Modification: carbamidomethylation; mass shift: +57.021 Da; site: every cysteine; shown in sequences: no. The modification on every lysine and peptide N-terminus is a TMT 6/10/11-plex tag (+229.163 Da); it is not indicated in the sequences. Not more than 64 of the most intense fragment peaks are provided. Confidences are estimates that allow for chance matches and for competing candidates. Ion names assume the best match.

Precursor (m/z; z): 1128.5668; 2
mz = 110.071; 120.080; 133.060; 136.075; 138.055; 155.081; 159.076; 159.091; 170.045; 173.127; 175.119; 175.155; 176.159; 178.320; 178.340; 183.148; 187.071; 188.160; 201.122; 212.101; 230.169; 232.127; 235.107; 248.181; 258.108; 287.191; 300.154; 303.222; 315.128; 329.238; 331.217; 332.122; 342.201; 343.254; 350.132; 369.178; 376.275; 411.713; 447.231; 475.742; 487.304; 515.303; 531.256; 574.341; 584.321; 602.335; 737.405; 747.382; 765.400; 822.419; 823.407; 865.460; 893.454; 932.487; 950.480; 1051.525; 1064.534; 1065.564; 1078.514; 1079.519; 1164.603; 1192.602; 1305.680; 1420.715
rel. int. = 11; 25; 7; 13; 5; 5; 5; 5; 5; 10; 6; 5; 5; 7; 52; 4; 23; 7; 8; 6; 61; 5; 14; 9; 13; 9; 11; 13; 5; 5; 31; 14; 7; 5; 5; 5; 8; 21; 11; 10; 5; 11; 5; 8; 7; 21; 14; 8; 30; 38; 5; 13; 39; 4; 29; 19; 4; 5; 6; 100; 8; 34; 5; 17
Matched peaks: 133.060 [y1+]; 232.127 [y2+]; 1064.534 [y10+]; 331.217 [b1+]; 515.303 [b3+]; 602.335 [b4+]; 765.400 [b5+]; 822.419 [b6+]; 893.454 [b7+]; 950.480 [b8+]; 1079.519 [b9+]; 1192.602 [b10+]; 1305.680 [b11+]; 1420.715 [b12+]; 584.321 [b4-H2O+]; 747.382 [b5-H2O+]; 303.222 [a1+]; 487.304 [a3+]; 574.341 [a4+]; 737.405 [a5+]; 865.460 [a7+]; 1051.525 [a9+]; 1164.603 [a10+]; 159.076 [internal-GE-CO]; 173.127 [internal-SL-CO]; 187.071 [internal-GE]; 201.122 [internal-SL]; 235.107 [internal-FS]; 258.108 [internal-AGE]; 300.154 [internal-GEL]; 315.128 [internal-GAGE]; 332.122 [internal-DFS-H2O]; 342.201 [internal-LLD]; 350.132 [internal-DFS]; 120.080 [imm. F]; 136.075 [imm. Y]; 230.169 [tag ion]
Match: TPSSYGAGELLDFSLADAVN (99%)
PTMs: only the fixed ones; Formula: C97[13C]4H155N22[15N]O35; Precursor error: +1.3 ppm; Intensity explained: 75%; Bonds covered: 13 of 19; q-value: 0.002; Protein's organism: Homo sapiens; Stretches of unproven order: P2-S3, F13-A18

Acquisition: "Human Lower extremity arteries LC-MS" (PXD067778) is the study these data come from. Origin (species): Homo sapiens. Conditions of this sample: material: lower extremity artery. Digestion was done with trypsin. The mass spectrometer used was TripleTOF 5600, with HCD as the fragmentation method.